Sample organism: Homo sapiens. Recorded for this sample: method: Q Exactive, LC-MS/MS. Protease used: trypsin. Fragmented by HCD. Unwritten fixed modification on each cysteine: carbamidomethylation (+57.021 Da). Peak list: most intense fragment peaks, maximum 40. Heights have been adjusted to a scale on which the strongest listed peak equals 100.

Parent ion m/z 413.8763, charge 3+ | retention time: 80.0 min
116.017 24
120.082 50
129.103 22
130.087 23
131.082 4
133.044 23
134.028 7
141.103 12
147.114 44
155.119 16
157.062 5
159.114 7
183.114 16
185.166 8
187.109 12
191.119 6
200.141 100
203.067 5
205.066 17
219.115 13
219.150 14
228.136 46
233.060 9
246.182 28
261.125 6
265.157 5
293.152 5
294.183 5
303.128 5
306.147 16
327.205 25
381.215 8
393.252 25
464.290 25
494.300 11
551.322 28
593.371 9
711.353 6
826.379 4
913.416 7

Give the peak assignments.
147.114 -> y1, 246.182 -> y2, 393.252 -> y3, 464.290 -> y4, 551.322 -> y5, 711.353 -> y6, 826.379 -> y7, 913.416 -> y8, 228.136 -> b2, 327.205 -> b3, 129.103 -> y1-18, 130.087 -> y1-17, 200.141 -> a2, 159.114 -> internal-VS-28, 187.109 -> internal-VS, 191.119 -> internal-AF-28, 203.067 -> internal-SD, 219.115 -> internal-AF, 306.147 -> internal-SAF, 120.082 -> imm(F), 133.044 -> imm(C(cam))

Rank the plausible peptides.
  NIVSDCSAFVK - 0.99